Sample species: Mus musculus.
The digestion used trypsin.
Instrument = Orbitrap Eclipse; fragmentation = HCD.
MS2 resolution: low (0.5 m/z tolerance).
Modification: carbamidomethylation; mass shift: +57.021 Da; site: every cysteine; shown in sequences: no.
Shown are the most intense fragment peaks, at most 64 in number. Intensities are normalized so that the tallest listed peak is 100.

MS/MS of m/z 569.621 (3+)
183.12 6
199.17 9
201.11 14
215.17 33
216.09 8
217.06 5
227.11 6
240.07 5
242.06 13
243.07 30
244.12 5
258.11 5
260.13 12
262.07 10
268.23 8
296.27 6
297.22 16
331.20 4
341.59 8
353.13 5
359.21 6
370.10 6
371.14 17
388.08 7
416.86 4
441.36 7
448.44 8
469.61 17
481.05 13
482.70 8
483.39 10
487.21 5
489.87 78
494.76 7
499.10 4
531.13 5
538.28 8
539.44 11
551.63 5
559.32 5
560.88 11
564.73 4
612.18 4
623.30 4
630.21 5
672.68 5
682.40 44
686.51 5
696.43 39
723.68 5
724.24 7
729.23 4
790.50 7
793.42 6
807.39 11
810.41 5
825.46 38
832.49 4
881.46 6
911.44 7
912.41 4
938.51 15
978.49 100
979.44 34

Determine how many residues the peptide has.
15 amino acid residues.

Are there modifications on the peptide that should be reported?
No reportable modification.

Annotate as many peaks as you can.
  262.07 y2+ +DK
  682.40 y5+ +PHW
  810.41 y6+ +Q
  881.46 y7+ +A
  978.49 y8+ +P
  489.87 y8++
  539.44 y9++ +V
  243.07 b2+ +LE
  371.14 b3+ +Q
  559.32 b5+ +ST
  353.13 b3-H2O+
  215.17 a2+
  979.44 y8+ iso1

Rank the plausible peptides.
* LEQSTAVPAQPHWDK, confident, 99%

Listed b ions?
b2, b3 and b5.

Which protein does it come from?
Presequence protease, mitochondrial (Pitrm1, Q8K411), residues 291 to 305.